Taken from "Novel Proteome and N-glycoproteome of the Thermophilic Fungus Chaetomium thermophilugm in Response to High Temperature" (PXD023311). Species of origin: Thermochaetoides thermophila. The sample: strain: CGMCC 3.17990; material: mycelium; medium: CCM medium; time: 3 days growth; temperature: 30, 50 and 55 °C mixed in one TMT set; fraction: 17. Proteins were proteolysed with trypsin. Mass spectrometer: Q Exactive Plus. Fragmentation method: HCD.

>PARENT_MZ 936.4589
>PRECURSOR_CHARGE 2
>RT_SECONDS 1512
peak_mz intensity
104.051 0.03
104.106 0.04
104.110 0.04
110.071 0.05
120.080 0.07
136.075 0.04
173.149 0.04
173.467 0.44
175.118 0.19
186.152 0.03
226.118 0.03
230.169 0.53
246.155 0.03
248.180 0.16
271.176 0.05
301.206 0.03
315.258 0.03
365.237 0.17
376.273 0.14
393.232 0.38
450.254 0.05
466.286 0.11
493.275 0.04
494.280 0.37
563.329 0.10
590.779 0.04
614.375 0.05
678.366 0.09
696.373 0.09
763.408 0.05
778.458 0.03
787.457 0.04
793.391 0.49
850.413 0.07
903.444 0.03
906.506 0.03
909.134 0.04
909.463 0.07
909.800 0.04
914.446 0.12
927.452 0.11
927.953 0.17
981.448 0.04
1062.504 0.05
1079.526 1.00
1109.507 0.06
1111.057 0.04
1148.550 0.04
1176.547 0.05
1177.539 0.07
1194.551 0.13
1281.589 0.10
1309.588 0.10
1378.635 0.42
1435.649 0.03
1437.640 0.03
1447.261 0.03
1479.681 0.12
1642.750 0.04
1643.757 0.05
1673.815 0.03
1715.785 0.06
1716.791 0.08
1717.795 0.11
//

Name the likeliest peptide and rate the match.
[TMT6plex]-YTPSN[Deamidated]GMQAEQFLR
Confidence: almost certain, 99%
Other contenders: none

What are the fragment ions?
1079.526	y9+
230.169	cleaved tag
793.391	b5+
1378.635	y12+
393.232	b1+
494.280	b2+
175.118	y1+
927.953	precursor-NH3++
365.237	a1+
1194.551	y10+
1479.681	y13+
466.286	a2+
927.452	precursor-H2O++
563.329	y4+
1309.588	b10+
1281.589	y11+
678.366	b4+
850.413	b6+
120.080	F immonium
1109.507	b8+
271.176	y2-NH3+
1062.504	y9-NH3+
763.408	y6+
1176.547	y10-H2O+
136.075	Y immonium
981.448	b7+
104.051	M immonium
1437.640	b11+